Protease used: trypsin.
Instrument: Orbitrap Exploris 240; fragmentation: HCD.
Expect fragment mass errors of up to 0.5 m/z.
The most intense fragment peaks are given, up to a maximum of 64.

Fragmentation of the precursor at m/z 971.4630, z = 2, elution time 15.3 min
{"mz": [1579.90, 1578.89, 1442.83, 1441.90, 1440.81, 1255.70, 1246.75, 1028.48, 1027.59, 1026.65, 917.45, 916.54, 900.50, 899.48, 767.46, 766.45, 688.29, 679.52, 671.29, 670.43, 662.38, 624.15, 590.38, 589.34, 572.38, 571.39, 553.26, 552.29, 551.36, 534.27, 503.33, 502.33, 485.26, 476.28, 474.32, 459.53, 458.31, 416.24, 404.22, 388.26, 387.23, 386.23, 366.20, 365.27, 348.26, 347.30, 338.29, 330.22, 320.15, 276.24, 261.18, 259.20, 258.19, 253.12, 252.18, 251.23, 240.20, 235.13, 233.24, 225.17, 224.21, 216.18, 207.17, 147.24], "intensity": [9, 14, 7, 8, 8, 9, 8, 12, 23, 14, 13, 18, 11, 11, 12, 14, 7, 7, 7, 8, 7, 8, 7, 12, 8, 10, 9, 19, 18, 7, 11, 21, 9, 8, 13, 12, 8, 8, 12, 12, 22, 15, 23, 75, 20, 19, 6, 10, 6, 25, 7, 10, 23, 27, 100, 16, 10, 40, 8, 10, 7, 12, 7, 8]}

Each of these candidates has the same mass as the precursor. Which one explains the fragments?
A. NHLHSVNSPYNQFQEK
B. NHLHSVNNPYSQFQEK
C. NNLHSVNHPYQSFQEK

Selected: B, NHLHSVNNPYSQFQEK.

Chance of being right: 0.99
Identified fragments: 147.24 = y1, 224.21 = a2, 235.13 = b2-NH3, 252.18 = b2, 258.19 = y2-H2O, 276.24 = y2, 347.30 = b3-H2O, 348.26 = b3-NH3, 365.27 = b3, 366.20 = b3 M+1, 386.23 = y3-H2O, 387.23 = y3-NH3, 404.22 = y3, 474.32 = a4, 485.26 = b4-NH3, 502.33 = b4, 534.27 = y4-NH3, 551.36 = y4, 571.39 = b5-H2O, 589.34 = b5, 662.38 = y5-NH3, 670.43 = b6-H2O, 679.52 = y5, 688.29 = b6, 766.45 = y6, 899.48 = b8-NH3, 916.54 = b8, 917.45 = b8 M+1, 1026.65 = y8, 1440.81 = y12, 1441.90 = y12 M+1